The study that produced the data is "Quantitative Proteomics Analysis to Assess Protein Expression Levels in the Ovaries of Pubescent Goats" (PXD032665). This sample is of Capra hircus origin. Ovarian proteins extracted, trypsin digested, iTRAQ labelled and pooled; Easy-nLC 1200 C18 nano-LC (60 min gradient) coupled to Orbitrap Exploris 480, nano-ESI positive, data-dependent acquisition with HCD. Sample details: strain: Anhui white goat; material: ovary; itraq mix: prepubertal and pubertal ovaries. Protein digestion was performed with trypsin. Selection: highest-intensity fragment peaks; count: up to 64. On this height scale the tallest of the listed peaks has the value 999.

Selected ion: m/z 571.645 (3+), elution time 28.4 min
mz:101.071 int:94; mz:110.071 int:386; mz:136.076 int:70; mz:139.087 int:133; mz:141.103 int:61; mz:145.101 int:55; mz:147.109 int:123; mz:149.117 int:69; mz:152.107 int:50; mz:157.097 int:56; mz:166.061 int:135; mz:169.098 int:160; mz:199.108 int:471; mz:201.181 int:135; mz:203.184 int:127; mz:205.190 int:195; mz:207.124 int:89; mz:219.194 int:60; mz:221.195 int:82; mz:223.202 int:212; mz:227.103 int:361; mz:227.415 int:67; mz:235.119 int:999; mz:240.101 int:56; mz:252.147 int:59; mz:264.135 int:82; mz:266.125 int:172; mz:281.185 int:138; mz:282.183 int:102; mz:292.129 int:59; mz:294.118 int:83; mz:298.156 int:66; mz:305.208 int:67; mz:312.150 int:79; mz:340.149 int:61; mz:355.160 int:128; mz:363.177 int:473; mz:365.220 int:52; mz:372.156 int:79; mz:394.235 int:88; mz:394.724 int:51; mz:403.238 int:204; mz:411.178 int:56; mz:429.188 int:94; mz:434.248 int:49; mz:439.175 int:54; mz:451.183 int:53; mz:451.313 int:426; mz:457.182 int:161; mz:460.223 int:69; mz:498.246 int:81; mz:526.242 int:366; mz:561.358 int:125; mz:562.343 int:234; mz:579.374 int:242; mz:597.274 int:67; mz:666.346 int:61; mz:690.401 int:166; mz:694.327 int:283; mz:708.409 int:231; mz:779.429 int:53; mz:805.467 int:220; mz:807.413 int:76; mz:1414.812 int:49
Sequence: PHQYPALTPEQK[iTRAQ8plex]
Confidence in the match: 0.99
Modified residues: an iTRAQ 8-plex tag on K12
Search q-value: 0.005
From protein: Fructose-bisphosphate aldolase (ALDOA, A0A8C2S6R2)
Position in protein: 83-94
Residues whose order the peaks leave open: P1-H2
Annotated peaks:
ion	m/z
y1	451.313
y2	579.374
y3	708.409
y4	805.467
y4(2+)	403.238
b2	235.119
b3	363.177
b4	526.242
b5(2+)	312.150
b6	694.327
b7	807.413
y2-17	562.343
y3-18	690.401
y4-18(2+)	394.235
y4-17(2+)	394.724
a2	207.124
a4	498.246
internal PA-28	141.103
internal PA	169.098
internal TP	199.108
internal PE	227.103
internal QY-28	264.135
internal HQ	266.125
internal QY	292.129
internal PEQ	355.160
internal HQY	429.188
immonium Q	101.071
immonium H	110.071
immonium Y	136.076